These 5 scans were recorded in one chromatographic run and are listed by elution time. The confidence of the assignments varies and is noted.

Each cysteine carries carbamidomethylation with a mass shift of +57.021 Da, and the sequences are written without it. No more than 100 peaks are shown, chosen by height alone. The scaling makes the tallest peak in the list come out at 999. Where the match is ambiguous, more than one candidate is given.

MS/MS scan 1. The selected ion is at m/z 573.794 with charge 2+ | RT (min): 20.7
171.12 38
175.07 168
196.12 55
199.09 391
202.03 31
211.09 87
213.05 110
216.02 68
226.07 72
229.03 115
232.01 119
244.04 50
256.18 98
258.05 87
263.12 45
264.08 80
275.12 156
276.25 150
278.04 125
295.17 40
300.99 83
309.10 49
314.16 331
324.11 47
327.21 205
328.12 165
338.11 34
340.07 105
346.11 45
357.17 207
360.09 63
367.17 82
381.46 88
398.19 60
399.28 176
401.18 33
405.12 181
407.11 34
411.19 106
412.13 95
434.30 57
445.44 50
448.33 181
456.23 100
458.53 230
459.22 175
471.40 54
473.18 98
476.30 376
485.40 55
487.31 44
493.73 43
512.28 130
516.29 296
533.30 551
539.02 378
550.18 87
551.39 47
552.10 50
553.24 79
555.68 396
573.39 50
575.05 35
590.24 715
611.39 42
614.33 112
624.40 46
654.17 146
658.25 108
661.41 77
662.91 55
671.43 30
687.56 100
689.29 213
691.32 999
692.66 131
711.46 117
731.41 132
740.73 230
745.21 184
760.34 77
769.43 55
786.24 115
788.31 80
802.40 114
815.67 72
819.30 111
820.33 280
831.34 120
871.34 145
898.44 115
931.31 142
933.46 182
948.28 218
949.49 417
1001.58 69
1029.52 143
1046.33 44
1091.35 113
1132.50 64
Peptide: VVQQ(deam)TGGAETR
Posterior probability: 85%
Runners-up: VVQ(deam)QTGGAETR (10%)
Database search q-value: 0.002; Stretches of unproven order: none
Assignments for the leading candidate:
* 175.07 = y1
* 405.12 = y3
* 476.30 = y4
* 533.30 = y5
* 590.24 = y6
* 691.32 = y7
* 346.11 = y7²⁺
* 820.33 = y8
* 948.28 = y9
* 199.09 = b2
* 327.21 = b3
* 456.23 = b4
* 614.33 = b6
* 671.43 = b7
* 871.34 = b9
* 459.22 = y4-NH3
* 309.10 = b3-H2O
* 171.12 = a2

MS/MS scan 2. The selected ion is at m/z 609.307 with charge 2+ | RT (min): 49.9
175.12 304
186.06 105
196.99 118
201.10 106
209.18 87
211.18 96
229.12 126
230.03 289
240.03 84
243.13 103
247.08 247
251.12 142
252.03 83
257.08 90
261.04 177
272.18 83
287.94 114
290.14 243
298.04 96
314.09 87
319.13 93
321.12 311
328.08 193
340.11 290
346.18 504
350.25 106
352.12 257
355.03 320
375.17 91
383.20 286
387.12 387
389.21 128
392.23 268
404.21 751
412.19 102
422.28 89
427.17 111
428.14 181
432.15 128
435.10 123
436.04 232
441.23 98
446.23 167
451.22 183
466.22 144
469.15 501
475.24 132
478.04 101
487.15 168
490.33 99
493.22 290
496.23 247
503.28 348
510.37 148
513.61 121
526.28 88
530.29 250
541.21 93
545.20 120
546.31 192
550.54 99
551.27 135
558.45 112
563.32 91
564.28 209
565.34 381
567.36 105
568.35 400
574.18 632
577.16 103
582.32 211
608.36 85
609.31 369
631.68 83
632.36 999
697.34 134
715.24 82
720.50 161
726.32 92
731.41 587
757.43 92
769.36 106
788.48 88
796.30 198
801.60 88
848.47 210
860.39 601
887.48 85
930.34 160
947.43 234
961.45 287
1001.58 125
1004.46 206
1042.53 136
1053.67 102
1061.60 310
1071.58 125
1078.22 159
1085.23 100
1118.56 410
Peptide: VGGGSEVEVNE(me)K
Posterior probability: 90%
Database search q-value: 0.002; Taxon: Leishmania donovani; Stretches of unproven order: none
Assignments:
* 290.14 = y2
* 404.21 = y3
* 503.28 = y4
* 632.36 = y5
* 731.41 = y6
* 860.39 = y7
* 947.43 = y8
* 1004.46 = y9
* 1061.60 = y10
* 1118.56 = y11
* 487.15 = b6
* 715.24 = b8
* 1071.58 = b11
* 272.18 = y2-H2O
* 340.11 = b5-H2O
* 697.34 = b8-H2O
* 186.06 = a3
* 243.13 = a4

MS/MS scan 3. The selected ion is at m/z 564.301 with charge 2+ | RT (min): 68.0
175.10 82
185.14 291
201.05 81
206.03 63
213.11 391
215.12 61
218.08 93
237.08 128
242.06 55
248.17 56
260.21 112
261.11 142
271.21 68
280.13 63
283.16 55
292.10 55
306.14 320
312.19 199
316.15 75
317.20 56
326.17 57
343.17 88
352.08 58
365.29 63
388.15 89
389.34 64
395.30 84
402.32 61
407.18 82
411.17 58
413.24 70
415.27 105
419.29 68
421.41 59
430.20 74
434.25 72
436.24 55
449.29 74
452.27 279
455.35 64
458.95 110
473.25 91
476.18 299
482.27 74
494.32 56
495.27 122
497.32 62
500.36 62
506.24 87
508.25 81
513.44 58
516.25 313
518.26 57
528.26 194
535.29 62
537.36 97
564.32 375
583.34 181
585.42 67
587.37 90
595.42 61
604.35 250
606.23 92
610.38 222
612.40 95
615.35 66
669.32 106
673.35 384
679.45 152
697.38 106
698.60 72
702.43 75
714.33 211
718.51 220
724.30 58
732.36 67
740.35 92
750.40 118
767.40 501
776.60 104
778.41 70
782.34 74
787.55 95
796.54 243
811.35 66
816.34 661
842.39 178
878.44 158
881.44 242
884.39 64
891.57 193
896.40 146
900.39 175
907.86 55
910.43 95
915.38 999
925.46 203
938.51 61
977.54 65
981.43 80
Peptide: VLVE(me)NPEDAK
Posterior probability: 80%
Runners-up: VLVENPE(me)DAK (5%)
Assignments for the leading candidate:
* 218.08 = y2
* 280.13 = y5²⁺
* 673.35 = y6
* 816.34 = y7
* 915.38 = y8
* 213.11 = b2
* 312.19 = b3
* 455.35 = b4
* 910.43 = b8
* 981.43 = b9
* 201.05 = y2-NH3
* 316.15 = y3-NH3
* 778.41 = b7-NH3
* 185.14 = a2

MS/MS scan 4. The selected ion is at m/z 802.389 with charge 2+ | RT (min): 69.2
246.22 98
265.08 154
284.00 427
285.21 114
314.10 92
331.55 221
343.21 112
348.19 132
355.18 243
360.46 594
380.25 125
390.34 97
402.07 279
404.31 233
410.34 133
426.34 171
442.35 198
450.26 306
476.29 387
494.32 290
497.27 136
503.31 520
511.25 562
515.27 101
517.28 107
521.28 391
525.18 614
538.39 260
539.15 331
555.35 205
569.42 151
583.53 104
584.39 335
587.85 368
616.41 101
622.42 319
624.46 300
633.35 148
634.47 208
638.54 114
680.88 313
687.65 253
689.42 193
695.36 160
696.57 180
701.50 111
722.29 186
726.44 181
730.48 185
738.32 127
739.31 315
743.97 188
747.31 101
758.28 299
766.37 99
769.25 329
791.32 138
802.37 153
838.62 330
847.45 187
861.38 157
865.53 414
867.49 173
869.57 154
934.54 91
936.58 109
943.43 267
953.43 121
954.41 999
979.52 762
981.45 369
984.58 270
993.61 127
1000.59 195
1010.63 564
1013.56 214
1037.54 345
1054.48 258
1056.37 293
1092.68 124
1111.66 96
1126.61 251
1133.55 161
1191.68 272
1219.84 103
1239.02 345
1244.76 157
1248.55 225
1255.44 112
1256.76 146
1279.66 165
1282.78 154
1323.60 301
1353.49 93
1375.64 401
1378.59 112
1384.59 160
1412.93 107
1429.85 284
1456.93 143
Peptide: LN(deam)PSHTDVDLYNSK
Posterior probability: 70%
Runners-up: LNPSHTDVDLYNSK at M+1 (20%)
Assignments for the leading candidate:
* 348.19 = y3
* 511.25 = y4
* 624.46 = y5
* 739.31 = y6
* 838.62 = y7
* 953.43 = y8
* 1054.48 = y9
* 1191.68 = y10
* 1375.64 = y12
* 766.37 = b7
* 865.53 = b8
* 1256.76 = b11
* 494.32 = y4-NH3
* 722.29 = y6-NH3
* 633.35 = b6-H2O
* 847.45 = b8-H2O

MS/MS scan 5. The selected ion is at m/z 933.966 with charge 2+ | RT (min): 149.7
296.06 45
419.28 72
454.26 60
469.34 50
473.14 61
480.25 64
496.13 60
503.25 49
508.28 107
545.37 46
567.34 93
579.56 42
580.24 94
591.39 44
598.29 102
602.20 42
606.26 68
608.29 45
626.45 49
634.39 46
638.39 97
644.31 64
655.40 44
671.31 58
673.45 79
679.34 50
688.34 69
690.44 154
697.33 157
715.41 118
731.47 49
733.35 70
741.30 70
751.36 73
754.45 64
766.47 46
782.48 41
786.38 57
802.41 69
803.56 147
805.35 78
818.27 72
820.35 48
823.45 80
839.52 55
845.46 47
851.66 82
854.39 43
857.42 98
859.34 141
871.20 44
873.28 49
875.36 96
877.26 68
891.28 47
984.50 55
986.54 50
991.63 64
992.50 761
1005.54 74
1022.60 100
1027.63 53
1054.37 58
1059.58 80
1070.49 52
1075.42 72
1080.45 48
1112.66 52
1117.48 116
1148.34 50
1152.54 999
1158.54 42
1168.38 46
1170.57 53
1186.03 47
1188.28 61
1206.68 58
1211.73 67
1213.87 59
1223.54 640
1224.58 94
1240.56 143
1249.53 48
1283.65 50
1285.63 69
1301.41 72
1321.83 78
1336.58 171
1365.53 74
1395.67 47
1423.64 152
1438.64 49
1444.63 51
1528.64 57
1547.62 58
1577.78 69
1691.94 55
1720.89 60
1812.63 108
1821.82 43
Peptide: GWVTSLACPQ(deam)QAGSYIK
Posterior probability: 85%
Runners-up: GWVTSLACPQQ(deam)AGSYIK (15%)
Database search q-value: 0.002; Stretches of unproven order: G1-T4, P9-Q10, G13-S14, Y15-I16
Assignments for the leading candidate:
* 567.34 = y5
* 638.39 = y6
* 766.47 = y7
* 992.50 = y9
* 1152.54 = y10
* 1223.54 = y11
* 1336.58 = y12
* 1423.64 = y13
* 644.31 = b6
* 715.41 = b7
* 875.36 = b8
* 1444.63 = b14
* 1720.89 = b16
* 803.56 = y15-H2O²⁺
* 626.45 = b6-H2O
* 697.33 = b7-H2O
* 857.42 = b8-H2O
* 1283.65 = b12-NH3
* 503.25 = a5
* 1224.58 = y11 isotope

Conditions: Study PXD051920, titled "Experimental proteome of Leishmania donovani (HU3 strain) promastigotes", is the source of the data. Sample: Leishmania donovani. Recorded for this sample: strain: HU3; material: promastigote cells; time: mid-logarithmic growth phase; medium: RPMI with 10% fetal bovine serum and hemin. The proteins were cleaved with trypsin. Data were collected on LTQ Orbitrap Velos. MS2 resolution: low (0.5 m/z tolerance).